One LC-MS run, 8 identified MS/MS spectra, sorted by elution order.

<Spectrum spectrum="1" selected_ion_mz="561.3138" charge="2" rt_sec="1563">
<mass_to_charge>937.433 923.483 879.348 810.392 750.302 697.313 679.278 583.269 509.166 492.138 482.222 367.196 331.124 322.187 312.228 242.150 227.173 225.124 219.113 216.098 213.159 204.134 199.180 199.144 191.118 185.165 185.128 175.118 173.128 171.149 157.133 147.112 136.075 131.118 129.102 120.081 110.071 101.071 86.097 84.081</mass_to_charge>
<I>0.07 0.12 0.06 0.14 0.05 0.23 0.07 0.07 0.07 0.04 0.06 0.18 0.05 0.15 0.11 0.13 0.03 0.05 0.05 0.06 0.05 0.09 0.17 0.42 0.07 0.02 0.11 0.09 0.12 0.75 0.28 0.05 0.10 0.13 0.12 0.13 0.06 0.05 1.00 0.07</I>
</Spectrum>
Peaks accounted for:
  147.11 y1
  204.13 y2
  367.20 y3
  482.22 y4
  583.27 y5
  697.31 y6
  810.39 y7
  923.48 y8
  199.14 b2
  312.23 b3
  129.10 y1-18
  171.15 a2
  185.17 internal VL-28
  199.18 internal LI-28
  213.16 internal VL
  216.10 internal NT
  227.17 internal LI
  331.12 internal NTD
  84.08 imm(K-17)
  86.10 imm(L/I)
  136.08 imm(Y)
Rank 1: VVLINTDYGK [99%]
Formula: C51H84N12O16
Cleavages seen: 8 of 9
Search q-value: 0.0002
Order not shown by the fragments: none

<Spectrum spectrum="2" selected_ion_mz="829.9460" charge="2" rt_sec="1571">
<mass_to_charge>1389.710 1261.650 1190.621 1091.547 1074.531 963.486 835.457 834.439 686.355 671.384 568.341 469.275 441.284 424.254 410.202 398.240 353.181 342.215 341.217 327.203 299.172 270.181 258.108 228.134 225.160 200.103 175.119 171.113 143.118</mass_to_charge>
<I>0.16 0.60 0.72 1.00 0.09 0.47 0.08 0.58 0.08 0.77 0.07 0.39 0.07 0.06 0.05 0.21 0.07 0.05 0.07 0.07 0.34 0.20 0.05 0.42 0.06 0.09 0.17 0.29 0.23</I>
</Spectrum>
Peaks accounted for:
  175.12 y1
  671.38 y6
  834.44 y7
  963.49 y8
  1091.55 y9
  1190.62 y10
  1261.65 y11
  1389.71 y12
  171.11 b2
  270.18 b3
  398.24 b4
  469.28 b5
  568.34 b6
  1074.53 y9-17
  686.36 y12-18^2+
  143.12 a2
  441.28 a5
  200.10 internal QA
  228.13 internal VQ
  258.11 internal QE
  299.17 internal VQA
  327.20 internal VVQ
Rank 1: AVVQAVQEYPQGTLR [99%]
Formula: C73H119N21O23
Cleavages seen: 9 of 14
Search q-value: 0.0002
Order not shown by the fragments: A1-V2, P10-L14

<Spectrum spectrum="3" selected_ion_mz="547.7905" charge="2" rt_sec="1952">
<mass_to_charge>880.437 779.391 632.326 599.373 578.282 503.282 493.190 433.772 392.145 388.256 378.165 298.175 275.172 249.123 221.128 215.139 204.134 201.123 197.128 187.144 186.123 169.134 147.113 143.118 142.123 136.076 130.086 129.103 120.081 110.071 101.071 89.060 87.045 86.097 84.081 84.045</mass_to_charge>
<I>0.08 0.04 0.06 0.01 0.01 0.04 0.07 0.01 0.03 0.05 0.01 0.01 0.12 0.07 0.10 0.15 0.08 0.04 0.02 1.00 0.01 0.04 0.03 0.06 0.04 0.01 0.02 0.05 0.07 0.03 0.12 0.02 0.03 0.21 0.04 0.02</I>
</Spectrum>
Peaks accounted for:
  147.11 y1
  204.13 y2
  275.17 y3
  388.26 y4
  503.28 y5
  632.33 y6
  779.39 y7
  880.44 y8
  215.14 b2
  129.10 y1-18
  130.09 y1-17
  186.12 y2-18
  197.13 b2-18
  298.18 b3-18
  187.14 a2
  221.13 internal TF-28
  249.12 internal TF
  378.17 internal TFE
  392.15 internal FED
  493.19 internal TFED
  84.05 imm(E-18)
  84.08 imm(K-17)
  86.10 imm(L/I)
  120.08 imm(F)
Rank 1: TITFEDIAGK [99%]
Formula: C49H79N11O17
Cleavages seen: 8 of 9
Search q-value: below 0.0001
Order not shown by the fragments: T1-I2

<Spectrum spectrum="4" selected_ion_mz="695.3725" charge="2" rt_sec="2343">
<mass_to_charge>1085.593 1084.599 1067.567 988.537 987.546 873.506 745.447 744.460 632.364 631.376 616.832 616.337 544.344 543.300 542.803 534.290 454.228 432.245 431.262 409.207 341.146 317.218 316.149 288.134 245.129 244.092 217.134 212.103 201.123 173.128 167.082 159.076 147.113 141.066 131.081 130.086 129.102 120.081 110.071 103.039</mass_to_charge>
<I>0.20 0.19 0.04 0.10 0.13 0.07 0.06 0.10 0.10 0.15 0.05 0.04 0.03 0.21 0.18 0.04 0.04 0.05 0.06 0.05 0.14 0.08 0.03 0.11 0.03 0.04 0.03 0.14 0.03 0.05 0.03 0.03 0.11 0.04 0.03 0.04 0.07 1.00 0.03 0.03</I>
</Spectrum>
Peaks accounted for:
  147.11 y1
  317.22 y3
  431.26 y4
  544.34 y5
  631.38 y6
  744.46 y7
  873.51 y8
  987.55 y9
  1084.60 y10
  542.80 y10^2+
  616.34 y11^2+
  159.08 b2
  129.10 y1-18
  130.09 y1-17
  1067.57 y10-17
  534.29 y10-17^2+
  141.07 b2-18
  288.13 b3-18
  131.08 a2
  173.13 internal LS-28
  201.12 internal LS
  212.10 internal PN
  217.13 internal FP-28
  244.09 internal NE
  245.13 internal FP
  341.15 internal PNE
  454.23 internal PNEL
  120.08 imm(F)
  543.30 y10^2+ iso1
  1085.59 y10 iso1
Rank 1: GTFPNELSLNGLK [99%]
Formula: C62H100N16O20
Cleavages seen: 10 of 12
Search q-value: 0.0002
Order not shown by the fragments: G1-T2, G11-L12

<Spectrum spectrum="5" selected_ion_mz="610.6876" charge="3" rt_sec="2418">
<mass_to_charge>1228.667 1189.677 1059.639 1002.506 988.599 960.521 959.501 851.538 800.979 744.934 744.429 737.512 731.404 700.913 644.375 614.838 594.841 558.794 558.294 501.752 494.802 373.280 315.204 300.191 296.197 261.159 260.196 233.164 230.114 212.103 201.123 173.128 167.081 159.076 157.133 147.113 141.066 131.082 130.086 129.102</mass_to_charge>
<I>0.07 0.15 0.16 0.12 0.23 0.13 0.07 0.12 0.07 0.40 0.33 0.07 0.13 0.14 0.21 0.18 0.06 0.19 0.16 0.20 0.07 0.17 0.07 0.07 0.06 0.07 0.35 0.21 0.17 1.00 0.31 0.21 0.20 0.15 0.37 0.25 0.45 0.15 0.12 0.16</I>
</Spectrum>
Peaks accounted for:
  147.11 y1
  260.20 y2
  373.28 y3
  851.54 y7
  988.60 y8
  494.80 y8^2+
  1059.64 y9
  594.84 y10^2+
  644.38 y11^2+
  700.91 y12^2+
  744.43 y13^2+
  800.98 y14^2+
  159.08 b2
  230.11 b3
  129.10 y1-18
  130.09 y1-17
  141.07 b2-18
  212.10 b3-18
  131.08 a2
  173.13 internal IS-28
  201.12 internal IS
  300.19 internal SLV
  744.93 y13^2+ iso1
Rank 1: GTAISLVEAHDHLLLLK [99%]
Formula: C83H140N22O24
Cleavages seen: 12 of 16
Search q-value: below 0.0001
Order not shown by the fragments: G1-T2, D11-L14

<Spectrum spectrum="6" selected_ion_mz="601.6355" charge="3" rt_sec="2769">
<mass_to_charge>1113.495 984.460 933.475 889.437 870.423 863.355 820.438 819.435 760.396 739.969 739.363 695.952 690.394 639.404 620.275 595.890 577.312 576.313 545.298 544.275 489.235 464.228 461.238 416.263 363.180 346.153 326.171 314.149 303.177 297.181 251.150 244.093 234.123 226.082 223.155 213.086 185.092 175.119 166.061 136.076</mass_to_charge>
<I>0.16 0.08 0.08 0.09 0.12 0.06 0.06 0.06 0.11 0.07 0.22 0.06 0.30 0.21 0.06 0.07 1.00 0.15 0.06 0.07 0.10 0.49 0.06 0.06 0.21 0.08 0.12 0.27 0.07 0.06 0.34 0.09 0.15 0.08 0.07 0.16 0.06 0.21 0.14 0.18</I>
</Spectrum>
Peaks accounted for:
  175.12 y1
  363.18 y3
  464.23 y4
  577.31 y5
  690.39 y6
  819.44 y7
  933.48 y8
  251.15 b2
  576.31 b5
  870.42 b7
  984.46 b8
  1113.50 b9
  346.15 y3-17
  223.16 a2
  185.09 internal PD-28
  213.09 internal PD
  226.08 internal NE-18
  244.09 internal NE
  326.17 internal PDI
  489.24 internal PDIY
  620.28 internal PDIYM
  136.08 imm(Y)
  820.44 y7 iso1
Rank 1: IHPDIYMNEILTGMR [99%]
Formula: C79H127N21O23S2
Cleavages seen: 9 of 14
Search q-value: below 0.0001
Order not shown by the fragments: I1-H2, P3-I5, Y6-M7, G13-M14

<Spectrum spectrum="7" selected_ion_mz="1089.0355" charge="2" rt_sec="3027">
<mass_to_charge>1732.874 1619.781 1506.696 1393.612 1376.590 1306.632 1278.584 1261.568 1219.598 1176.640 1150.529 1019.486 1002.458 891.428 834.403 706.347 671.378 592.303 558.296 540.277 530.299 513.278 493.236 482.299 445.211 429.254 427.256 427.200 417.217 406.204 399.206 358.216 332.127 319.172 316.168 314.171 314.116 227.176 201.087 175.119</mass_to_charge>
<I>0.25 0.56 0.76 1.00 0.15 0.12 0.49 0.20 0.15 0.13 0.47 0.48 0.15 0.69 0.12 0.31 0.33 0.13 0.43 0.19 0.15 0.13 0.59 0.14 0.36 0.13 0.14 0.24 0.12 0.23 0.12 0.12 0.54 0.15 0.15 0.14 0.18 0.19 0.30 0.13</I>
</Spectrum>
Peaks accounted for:
  175.12 y1
  319.17 y3
  406.20 y4
  493.24 y5
  592.30 y6
  706.35 y7
  834.40 y8
  891.43 y9
  1019.49 y10
  1150.53 y11
  1278.58 y12
  1393.61 y13
  1506.70 y14
  1619.78 y15
  1732.87 y16
  201.09 b2
  332.13 b3
  445.21 b4
  558.30 b5
  671.38 b6
  1002.46 y10-17
  1261.57 y12-17
  1376.59 y13-17
  314.12 b3-18
  427.20 b4-18
  417.22 a4
  530.30 a5
  227.18 internal LL
  316.17 internal AML
  358.22 internal MLL
  429.25 internal AMLL
Rank 1: EAMLLLLDQMQGQNVSSGSR [99%]
Formula: C89H153N27O32S2
Cleavages seen: 17 of 19
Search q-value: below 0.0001
Order not shown by the fragments: E1-A2, G18-S19

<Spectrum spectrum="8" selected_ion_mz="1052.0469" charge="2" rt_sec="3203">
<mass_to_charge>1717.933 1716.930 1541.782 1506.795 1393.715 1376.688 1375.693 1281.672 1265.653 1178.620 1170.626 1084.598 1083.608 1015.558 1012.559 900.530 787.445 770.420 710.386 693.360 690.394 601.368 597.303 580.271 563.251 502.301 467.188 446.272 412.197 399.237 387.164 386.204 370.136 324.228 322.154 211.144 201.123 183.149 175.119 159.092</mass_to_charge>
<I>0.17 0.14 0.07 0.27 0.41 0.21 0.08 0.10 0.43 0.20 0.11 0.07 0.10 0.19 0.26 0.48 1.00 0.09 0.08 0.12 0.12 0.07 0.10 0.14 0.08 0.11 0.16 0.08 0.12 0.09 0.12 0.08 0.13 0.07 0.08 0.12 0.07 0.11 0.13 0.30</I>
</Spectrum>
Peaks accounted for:
  502.30 y4
  601.37 y5
  1012.56 y8
  1083.61 y9
  1170.63 y10
  1541.78 y13
  399.24 b3
  386.20 y3-17
  1281.67 y11-17
  159.09 imm(W)
Rank 1: VIWYGWQSAPWQVVQQK [90%]
Formula: C102H143N25O24
Cleavages seen: 7 of 16
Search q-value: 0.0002
Order not shown by the fragments: V1-W3, G5-Q7, P10-Q12, V14-K17

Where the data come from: The sample under study is from Salmonella enterica subsp. enterica serovar Cerro. Streptavidin bead pull-down with biotinylated DNA probes, SDS-PAGE, in-gel trypsin digestion, Strata X desalting, nano-LC C18 (44 min gradient), Q Exactive HCD MS/MS, Mascot search. The sample: strain: Cerro 87; material: cell lysate pull-down; medium: LB; treatment: PT-modified DNA probe B12 pull-down. Proteolytic enzyme: trypsin. The instrument in this experiment was Q Exactive.